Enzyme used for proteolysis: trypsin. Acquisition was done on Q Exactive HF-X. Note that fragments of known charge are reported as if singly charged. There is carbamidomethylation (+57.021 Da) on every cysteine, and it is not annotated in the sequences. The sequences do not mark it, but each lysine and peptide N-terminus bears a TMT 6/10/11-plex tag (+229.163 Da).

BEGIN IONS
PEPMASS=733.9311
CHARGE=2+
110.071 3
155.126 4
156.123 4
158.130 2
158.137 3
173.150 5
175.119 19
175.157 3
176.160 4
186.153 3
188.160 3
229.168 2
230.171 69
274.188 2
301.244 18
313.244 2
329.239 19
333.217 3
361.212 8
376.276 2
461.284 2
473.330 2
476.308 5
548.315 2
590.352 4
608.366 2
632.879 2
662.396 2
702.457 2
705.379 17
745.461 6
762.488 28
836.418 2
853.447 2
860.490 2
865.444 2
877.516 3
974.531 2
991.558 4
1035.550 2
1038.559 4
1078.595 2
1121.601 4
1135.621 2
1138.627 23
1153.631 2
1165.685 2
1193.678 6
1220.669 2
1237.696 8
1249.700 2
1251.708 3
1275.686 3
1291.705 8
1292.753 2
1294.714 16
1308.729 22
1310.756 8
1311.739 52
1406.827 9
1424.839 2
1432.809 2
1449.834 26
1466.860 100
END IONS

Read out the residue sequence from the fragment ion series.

Given a precursor m/z of 733.9311 and a charge of 2+, the neutral mass equals 1465.848 Da.

y series (read from the C-terminus; start 19.018, water plus a proton):
y1 175.119: +156.101 = R
y2 274.188: +99.069 = V
y4 762.488: +488.300 = maybe K(+229.16) + M; order not shown
y5 877.516: +115.028 = D
y6 991.558: +114.042 = N
y7 1138.627: +147.069 = F
From the last y ion to the whole peptide (MH+): 328.23 = V with the terminal +229.16

b series from the N-terminal end, starting value H+ (1.007):
b1 329.239: +328.232 = V with the terminal +229.16
b2 476.308: +147.069 = F
b3 590.352: +114.044 = N
b4 705.379: +115.027 = D
b5 836.418: +131.039 = M
b6 1193.678: +357.260 = K(+229.16)
b7 1292.753: +99.075 = V
The last b ion falls 156.09 short of MH+ minus water, which corresponds to R

The matched sequence, VFNDMKVR, has a theoretical mass of 1465.848 Da.

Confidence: 99%
Fragment annotation:
y1	175.12
tag ion	230.17
y2	274.19
a1	301.24
b1	329.24
b2	476.31
b3	590.35
b4	705.38
y4-NH3	745.46
y4	762.49
b5	836.42
y5-NH3	860.49
y5	877.52
y6-NH3	974.53
y6	991.56
y7-NH3	1121.60
y7	1138.63
a6	1165.69
b6	1193.68
b7	1292.75
precursor	1466.86